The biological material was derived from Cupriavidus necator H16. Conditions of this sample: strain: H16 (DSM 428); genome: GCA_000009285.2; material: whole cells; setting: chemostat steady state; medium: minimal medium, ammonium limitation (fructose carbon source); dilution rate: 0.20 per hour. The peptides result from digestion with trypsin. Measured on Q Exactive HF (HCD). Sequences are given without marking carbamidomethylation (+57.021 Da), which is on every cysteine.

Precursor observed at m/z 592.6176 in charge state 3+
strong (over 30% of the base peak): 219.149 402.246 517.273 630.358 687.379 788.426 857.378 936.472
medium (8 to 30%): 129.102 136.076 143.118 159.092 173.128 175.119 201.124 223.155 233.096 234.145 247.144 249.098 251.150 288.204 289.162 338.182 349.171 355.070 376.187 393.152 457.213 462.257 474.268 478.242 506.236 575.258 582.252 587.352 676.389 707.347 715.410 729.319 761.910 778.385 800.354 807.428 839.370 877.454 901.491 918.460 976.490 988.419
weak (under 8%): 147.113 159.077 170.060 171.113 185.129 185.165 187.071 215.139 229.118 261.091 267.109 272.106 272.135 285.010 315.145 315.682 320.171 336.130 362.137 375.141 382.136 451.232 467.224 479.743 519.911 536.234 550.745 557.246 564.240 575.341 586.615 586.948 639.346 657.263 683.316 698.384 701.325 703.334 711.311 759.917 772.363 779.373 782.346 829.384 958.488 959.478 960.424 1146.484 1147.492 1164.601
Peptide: SLHEDFAGMTGIDLNR (99%)
Modified residues: none; Elemental formula: C75H118N22O26S; Calculated mass: 1774.8308 Da; Precursor mass error: +0.1 ppm; Backbone bonds with an ion: 14 of 15; Observed mass: 1774.831 Da
Fragment ions: y1 175.119; y2 289.162; y3 402.246; y4 517.273; y5 630.358; y5++ 315.682; y6 687.379; y7 788.426; y9 976.490; b2 201.124; b3 338.182; b4 467.224; b5 582.252; b6 729.319; b7 800.354; b8 857.378; b9 988.419; b11 1146.484; y2-NH3 272.135; y8-H2O++ 451.232; y9-H2O++ 479.743; b3-H2O 320.171; b5-H2O 564.240; b6-H2O 711.311; b7-H2O 782.346; b8-H2O 839.370; b10-H2O++ 536.234; a2 173.128; a6 701.325; a7 772.363; a8 829.384; a9 960.424; parent-H2O+++ 586.615; internal-GI-CO 143.118; internal-TG 159.077; internal-GI 171.113; internal-ID 229.118; internal-MT 233.096; internal-HE-H2O 249.098; internal-HE 267.109; internal-HED 382.136; parent-H2O+++ 13C 586.948; b11 13C 1147.492
Probable second peptide in the scan: HLQAAGEAVWQIGEIR, charge 3, m/z 593.32; its peaks: b2 251.150; y2 288.204; y4 474.268; y5 587.352; b7 707.347; y6 715.410; b8 778.385; b9 877.454; y7 901.491